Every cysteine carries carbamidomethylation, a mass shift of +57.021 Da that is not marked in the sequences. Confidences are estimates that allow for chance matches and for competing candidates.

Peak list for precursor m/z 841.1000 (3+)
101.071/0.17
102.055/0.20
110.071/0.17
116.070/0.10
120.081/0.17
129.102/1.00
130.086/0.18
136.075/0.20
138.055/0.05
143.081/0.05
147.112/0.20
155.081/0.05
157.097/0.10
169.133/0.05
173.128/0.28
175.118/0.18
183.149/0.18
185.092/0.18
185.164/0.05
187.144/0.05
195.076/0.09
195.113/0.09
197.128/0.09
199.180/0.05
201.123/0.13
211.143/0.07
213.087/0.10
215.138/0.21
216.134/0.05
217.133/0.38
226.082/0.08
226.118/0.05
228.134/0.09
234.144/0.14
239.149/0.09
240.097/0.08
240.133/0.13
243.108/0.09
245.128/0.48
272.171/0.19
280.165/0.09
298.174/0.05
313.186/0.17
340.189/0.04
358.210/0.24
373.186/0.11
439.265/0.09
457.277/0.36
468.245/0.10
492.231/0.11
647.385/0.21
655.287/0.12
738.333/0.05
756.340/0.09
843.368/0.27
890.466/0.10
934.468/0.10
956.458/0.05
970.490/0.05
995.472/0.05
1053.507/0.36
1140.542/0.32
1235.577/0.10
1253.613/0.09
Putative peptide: SLKQPLEQNQTISPLSTYEESK isolated at M+1, 0.85 or anything else, 0.15
Modifications: none
Monoisotopic mass: 2519.2755 Da
Intensity explained: 49%
Bonds covered: 12 of 21
Protein match: Zinc finger protein 148 (ZNF148, Q9UQR1)
Protein positions: 400-421
Taxon: Homo sapiens
Identified fragments: 101.071: imm(Q), 102.055: imm(E), 129.102: y1-H2O, 130.086: y1-NH3, 136.075: imm(Y), 147.112: y1, 173.128: a2, 201.123: b2, 216.134: y2-H2O, 234.144: y2, 280.165: internal-ISP-H2O, 298.174: internal-ISP, 439.265: b4-H2O, 457.277: b4, 468.245: internal-QPLE, 492.231: y4, 655.287: y5, 738.333: y6-H2O, 756.340: y6, 843.368: y7, 956.458: y8, 1053.507: y9, 1140.542: y10, 1253.613: y11

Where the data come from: Organism(s): Homo sapiens. Enzymatic digestion was performed using trypsin. Ion dissociation was performed by HCD.